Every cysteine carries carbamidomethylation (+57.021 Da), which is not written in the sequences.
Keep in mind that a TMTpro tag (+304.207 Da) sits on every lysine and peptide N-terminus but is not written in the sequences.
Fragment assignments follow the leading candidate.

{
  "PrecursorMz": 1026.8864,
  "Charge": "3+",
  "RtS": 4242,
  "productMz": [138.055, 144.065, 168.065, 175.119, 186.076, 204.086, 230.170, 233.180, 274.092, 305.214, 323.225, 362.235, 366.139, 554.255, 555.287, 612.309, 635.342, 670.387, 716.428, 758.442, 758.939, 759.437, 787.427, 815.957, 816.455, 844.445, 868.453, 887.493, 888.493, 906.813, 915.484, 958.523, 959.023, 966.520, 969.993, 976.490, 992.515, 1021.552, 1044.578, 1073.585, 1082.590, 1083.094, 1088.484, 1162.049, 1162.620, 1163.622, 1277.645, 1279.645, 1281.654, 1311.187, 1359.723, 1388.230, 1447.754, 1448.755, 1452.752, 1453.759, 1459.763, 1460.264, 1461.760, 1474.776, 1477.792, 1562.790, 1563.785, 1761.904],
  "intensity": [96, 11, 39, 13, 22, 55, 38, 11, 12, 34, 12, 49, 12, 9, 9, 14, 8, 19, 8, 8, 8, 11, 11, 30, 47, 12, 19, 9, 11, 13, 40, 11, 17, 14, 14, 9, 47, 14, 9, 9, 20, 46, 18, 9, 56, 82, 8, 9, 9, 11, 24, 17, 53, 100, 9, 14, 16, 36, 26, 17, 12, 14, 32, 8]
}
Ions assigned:
ion	m/z
y1	175.119
cleaved tag	305.214
b1	362.235
y5	555.287
y6	612.309
b11^2+	759.437
b6	787.427
a7	816.455
b7	844.445
a8	887.493
b8	915.484
b15^2+	959.023
y10	992.515
y19-18^2+	1073.585
y19^2+	1082.590
y19^2+ isotope	1083.094
y12	1162.620
Rank 1: GPP[Oxidation]GSAGAP[Oxidation]GKDGLNGLP[Oxidation]GPIGP[Oxidation]P[Oxidation]GPR [0.15]; or GPP[Oxidation]GSAGAP[Oxidation]GKDGLNGLP[Oxidation]GPIGPP[Oxidation]GP[Oxidation]R [0.15]
Neutral mass: 3077.637 Da

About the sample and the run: The material is from Homo sapiens. Digestion was done with trypsin. Spectra were recorded on Orbitrap Exploris 480 using HCD fragmentation.